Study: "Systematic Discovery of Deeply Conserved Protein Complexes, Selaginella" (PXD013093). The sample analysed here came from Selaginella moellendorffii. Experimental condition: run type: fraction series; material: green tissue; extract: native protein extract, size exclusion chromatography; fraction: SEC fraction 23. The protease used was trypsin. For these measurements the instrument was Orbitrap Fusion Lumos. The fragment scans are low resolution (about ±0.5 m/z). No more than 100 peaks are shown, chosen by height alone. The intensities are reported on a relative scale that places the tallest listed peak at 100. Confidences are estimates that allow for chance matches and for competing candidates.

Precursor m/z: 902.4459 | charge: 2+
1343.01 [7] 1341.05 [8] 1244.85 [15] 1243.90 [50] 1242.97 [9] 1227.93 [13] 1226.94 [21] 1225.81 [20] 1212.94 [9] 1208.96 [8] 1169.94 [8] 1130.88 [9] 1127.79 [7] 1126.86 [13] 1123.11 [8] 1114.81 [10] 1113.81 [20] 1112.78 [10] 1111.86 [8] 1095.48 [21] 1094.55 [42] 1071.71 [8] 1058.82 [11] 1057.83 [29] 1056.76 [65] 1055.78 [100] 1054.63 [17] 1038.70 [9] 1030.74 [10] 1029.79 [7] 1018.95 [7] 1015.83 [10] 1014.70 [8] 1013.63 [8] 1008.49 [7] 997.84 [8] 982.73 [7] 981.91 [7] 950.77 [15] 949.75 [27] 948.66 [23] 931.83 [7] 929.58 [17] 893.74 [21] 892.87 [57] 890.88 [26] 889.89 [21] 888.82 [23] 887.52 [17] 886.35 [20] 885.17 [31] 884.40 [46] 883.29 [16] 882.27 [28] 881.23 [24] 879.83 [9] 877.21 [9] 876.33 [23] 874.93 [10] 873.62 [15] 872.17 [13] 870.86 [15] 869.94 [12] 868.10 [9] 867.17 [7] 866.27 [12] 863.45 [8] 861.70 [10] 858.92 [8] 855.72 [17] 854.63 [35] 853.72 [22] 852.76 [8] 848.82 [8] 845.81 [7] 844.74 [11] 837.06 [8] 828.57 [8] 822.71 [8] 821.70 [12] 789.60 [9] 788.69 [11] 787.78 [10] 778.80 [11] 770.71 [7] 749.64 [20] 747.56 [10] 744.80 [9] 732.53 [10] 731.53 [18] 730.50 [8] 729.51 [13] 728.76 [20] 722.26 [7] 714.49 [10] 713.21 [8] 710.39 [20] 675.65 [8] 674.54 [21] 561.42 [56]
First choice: INSFDTAPNGLLPSDSR (0.99)
PTMs: none
Chemical formula: C77H122N22O28
Precursor mass error: -1.5 ppm
Explained intensity: 28%
Bonds covered: 8 of 16
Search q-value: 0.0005
Residues the ladder does not order: I1-F4, D5-T6, P8-N9, S14-R17
Ion assignments:
m/z 561.42: y5
m/z 674.54: y6
m/z 675.65: y6 13C
m/z 731.53: b7-H2O
m/z 749.64: b7
m/z 770.71: y7-NH3
m/z 787.78: y7
m/z 828.57: b8-H2O
m/z 844.74: y8
m/z 845.81: y8 13C
m/z 1055.78: y10
m/z 1056.76: y10 13C
m/z 1112.78: b11-H2O
m/z 1126.86: y11
m/z 1127.79: y11 13C
m/z 1225.81: b12-H2O
m/z 1243.90: b12
m/z 1244.85: b12 13C
m/z 1341.05: b13
m/z 1343.01: y13